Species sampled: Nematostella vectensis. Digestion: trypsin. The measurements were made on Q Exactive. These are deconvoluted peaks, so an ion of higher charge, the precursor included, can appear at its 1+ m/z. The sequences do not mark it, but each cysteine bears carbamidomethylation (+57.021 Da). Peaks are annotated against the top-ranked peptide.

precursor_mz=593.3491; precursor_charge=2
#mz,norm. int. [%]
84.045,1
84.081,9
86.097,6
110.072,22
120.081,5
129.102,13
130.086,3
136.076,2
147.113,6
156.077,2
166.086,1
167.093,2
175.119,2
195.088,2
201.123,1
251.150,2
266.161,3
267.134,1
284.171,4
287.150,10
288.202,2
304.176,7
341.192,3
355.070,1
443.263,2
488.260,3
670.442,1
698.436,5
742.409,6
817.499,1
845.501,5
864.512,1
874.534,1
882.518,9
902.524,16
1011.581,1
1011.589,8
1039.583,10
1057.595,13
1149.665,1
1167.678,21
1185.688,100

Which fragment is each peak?
| m/z | ion |
|---|---|
| 147.113 | y1 |
| 284.171 | y2 |
| 341.192 | y3 |
| 488.260 | y4 |
| 882.518 | y8 |
| 304.176 | b2 |
| 698.436 | b6 |
| 845.501 | b7 |
| 902.524 | b8 |
| 1039.583 | b9 |
| 129.102 | y1-18 |
| 130.086 | y1-17 |
| 266.161 | y2-18 |
| 287.150 | b2-17 |
| 670.442 | a6 |
| 874.534 | a8 |
| 1011.589 | a9 |
| 1185.688 | precursor |
| 84.081 | imm. K-17 |
| 86.097 | imm. L/I |
| 110.072 | imm. H |
| 120.081 | imm. F |

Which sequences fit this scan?
FRPALIFGHK, probability 0.99

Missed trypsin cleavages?
It has none.